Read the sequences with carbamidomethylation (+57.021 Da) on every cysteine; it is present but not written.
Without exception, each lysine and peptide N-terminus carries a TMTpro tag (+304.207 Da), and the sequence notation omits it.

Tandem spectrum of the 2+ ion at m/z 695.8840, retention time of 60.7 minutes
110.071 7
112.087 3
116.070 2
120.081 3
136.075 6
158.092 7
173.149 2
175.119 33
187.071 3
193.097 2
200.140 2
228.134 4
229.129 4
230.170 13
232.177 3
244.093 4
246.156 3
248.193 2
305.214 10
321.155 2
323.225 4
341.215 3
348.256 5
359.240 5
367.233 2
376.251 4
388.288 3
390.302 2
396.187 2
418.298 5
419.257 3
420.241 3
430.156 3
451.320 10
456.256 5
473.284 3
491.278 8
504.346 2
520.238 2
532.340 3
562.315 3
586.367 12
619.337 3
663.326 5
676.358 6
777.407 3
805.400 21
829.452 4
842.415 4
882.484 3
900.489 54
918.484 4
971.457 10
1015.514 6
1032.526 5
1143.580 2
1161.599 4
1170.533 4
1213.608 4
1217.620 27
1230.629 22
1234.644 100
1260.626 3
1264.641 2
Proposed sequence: ADAGGELNLAR, probability 99%
Modified residues: only the fixed ones
Calculated mass: 1389.7537 Da
Bonds covered: 10 of 10
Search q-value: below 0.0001
From protein: Acyl-coenzyme A thioesterase 2, mitochondrial (Acot2, Q9QYR9)
Location: 95-105
Taxon: Mus musculus
Precursor neutral mass: 1389.753 Da
Peaks accounted for:
y1 175.119
y2 246.156
y3 359.240
y4 473.284
y5 586.367
y8 829.452
y9 900.489
y10 1015.514
b1 376.251
b2 491.278
b3 562.315
b4 619.337
b5 676.358
b6 805.400
b7 918.484
b8 1032.526
y1-NH3 158.092
y2-NH3 229.129
y4-NH3 456.256
y9-H2O 882.484
a1 348.256
a6 777.407
int DAG 244.093
int LNL 341.215
R-NH3 immonium 112.087
intact tag 305.214

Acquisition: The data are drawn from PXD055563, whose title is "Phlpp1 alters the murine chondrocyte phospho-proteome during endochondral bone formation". Origin (species): Mus musculus. Sample details: material: chondrocytes; extract: total protein (unenriched); fraction: 05. Proteins were digested with trypsin. The experiment used Orbitrap Fusion Lumos as its mass spectrometer.